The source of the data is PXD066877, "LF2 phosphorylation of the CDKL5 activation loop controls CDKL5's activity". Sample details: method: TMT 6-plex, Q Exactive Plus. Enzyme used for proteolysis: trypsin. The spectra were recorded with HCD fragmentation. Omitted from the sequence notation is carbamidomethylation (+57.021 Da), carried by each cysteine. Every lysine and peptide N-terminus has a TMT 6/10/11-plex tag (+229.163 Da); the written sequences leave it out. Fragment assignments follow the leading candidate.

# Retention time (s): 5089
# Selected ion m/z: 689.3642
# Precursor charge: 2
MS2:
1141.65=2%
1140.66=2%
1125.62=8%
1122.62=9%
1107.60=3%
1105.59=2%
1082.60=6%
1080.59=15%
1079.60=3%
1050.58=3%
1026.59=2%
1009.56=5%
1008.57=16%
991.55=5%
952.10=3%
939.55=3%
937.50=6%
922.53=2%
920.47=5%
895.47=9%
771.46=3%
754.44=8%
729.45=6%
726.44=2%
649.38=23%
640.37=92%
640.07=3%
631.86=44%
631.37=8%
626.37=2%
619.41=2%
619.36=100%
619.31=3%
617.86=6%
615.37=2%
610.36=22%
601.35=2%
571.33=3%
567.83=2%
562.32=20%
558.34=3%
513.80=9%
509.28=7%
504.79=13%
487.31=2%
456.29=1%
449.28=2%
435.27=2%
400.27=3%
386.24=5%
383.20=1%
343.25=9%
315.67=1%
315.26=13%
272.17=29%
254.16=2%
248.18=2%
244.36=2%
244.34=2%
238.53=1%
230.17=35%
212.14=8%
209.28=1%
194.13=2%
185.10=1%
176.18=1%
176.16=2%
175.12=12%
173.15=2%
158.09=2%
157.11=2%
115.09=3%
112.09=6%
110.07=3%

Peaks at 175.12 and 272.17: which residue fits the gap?
The difference is 97.05, which corresponds to proline (P), residue mass 97.05.

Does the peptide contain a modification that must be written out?
Yes, specifically phosphorylation on S9.

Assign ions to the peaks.
640.37 -> parent-H3PO4++, 230.17 -> cleaved tag, 272.17 -> y2, 1008.57 -> b9-H3PO4, 315.26 -> a1, 504.79 -> b9-H3PO4++, 175.12 -> y1, 343.25 -> b1, 754.44 -> b6-NH3, 509.28 -> y5-H3PO4, 112.09 -> imm(R-NH3), 937.50 -> y10-H3PO4, 386.24 -> b6++, 771.46 -> b6, 400.27 -> b2, 939.55 -> b8, 558.34 -> b4, 487.31 -> b3, 157.11 -> y1-H2O, 922.53 -> b8-NH3, 615.37 -> b5, 254.16 -> y2-H2O, 158.09 -> y1-NH3

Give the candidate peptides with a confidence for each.
- IGSAGRPAS[+79.9663]PR (prob. 0.99)